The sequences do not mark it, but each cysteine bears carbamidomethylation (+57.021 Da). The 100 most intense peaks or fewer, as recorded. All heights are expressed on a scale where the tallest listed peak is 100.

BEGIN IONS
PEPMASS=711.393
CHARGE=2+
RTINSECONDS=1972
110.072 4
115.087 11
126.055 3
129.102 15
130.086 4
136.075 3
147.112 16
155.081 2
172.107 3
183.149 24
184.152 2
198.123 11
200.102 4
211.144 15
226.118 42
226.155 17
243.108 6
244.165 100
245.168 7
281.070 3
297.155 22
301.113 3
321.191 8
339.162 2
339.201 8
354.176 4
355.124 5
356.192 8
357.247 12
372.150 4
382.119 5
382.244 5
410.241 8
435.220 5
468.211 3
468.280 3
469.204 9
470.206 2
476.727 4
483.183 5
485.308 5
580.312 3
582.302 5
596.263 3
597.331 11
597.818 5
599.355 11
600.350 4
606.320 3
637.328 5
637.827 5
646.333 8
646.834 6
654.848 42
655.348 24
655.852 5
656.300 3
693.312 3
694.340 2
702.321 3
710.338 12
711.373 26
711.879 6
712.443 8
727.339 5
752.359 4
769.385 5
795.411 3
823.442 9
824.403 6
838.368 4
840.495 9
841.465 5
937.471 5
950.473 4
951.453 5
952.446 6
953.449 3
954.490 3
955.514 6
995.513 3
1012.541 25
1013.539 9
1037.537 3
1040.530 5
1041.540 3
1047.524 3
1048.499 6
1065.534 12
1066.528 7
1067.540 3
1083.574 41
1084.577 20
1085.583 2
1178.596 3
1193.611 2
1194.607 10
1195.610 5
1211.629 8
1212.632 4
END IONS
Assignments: 147.112 is y1 | 244.165 is y2 | 357.247 is y3 | 485.308 is y4 | 599.355 is y5 | 840.495 is y7 | 955.514 is y8 | 1012.541 is y9 | 1083.574 is y10 | 1211.629 is y11 | 606.320 is y11 2+ | 654.848 is y12 2+ | 211.144 is b2 | 339.201 is b3 | 410.241 is b4 | 823.442 is b8 | 937.471 is b9 | 1065.534 is b10 | 1178.596 is b11 | 129.102 is y1-H2O | 130.086 is y1-NH3 | 226.155 is y2-H2O | 468.280 is y4-NH3 | 995.513 is y9-NH3 | 1193.611 is y11-H2O | 1194.607 is y11-NH3 | 597.818 is y11-NH3 2+ | 646.333 is y12-NH3 2+ | 321.191 is b3-H2O | 693.312 is b7-NH3 | 1047.524 is b10-H2O | 1048.499 is b10-NH3 | 183.149 is a2 | 382.244 is a4 | 1037.537 is a10 | 172.107 is int QA-CO | 198.123 is int PQ-CO | 200.102 is int QA | 226.118 is int PQ | 243.108 is int NQ | 297.155 is int PQA | 301.113 is int GDQ | 354.176 is int PQAG | 356.192 is int QLN | 372.150 is int QAGD | 469.204 is int PQAGD | 184.152 is a2 13C | 245.168 is y2 13C | 470.206 is int PQAGD 13C | 646.834 is y12-NH3 2+ 13C | 655.348 is y12 2+ 13C | 655.852 is y12 2+ 13C2 | 1013.539 is y9 13C | 1066.528 is b10 13C | 1067.540 is b10 13C2 | 1084.577 is y10 13C | 1085.583 is y10 13C2 | 1195.610 is y11-NH3 13C | 1212.632 is y11 13C
Peptide candidates:
1. LPQAGDQLNQLPK [very high, 99%]
Observed mass: 1420.771 Da
Order not fixed by the main ion series: Q7-L8

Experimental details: Protease for the digest: trypsin. Instrument: Q Exactive (fragmentation by HCD).